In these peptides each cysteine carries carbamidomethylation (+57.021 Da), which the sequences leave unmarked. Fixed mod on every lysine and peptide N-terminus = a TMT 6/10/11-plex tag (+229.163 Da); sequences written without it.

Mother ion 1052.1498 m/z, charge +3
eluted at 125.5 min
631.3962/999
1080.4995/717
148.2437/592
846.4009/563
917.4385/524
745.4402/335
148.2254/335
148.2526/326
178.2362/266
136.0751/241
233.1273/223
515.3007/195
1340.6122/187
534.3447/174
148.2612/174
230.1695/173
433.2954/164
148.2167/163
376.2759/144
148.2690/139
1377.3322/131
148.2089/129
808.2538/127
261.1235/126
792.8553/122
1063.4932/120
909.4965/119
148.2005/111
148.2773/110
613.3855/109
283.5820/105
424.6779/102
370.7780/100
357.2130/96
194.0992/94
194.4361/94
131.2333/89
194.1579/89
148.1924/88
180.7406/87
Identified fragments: Imm-Y = 136.08 | intact tag = 230.17 | int YP-CO = 233.13 | int YP = 261.12 | y1 = 376.28 | y2 = 433.30 | b3 = 515.30 | y3 = 534.34 | y4-H2O = 613.39 | y4 = 631.40 | y5 = 745.44 | b6 = 846.40 | b7 = 917.44 | b8 = 1080.50 | b10 = 1340.61
Possible sequences: {"GIDSEDAYPYVGQDESCMYNPTGK": 0.90}
Molecular formula: C130[13C]8H206N30[15N]2O48S2
Bond coverage: 10 of 23
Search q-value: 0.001
Source protein: Cathepsin K (CTSK, A0ABI7ZXH3)
Residues: 257-280
Protein's organism: Felis catus
Measured neutral mass: 3153.428 Da
Residues the ladder does not order: G1-D3, S4-D6, P9-Y10, V11-Y19

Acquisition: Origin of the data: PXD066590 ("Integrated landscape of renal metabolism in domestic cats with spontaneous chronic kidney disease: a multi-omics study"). The sample derives from Felis catus. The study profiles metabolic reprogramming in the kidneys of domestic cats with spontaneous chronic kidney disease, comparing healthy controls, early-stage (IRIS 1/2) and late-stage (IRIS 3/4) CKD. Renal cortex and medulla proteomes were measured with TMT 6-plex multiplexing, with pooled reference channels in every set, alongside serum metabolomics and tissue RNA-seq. Sample details: material: kidney cortex. Proteolysis: trypsin. Mass spectrometer used: Orbitrap Fusion Lumos.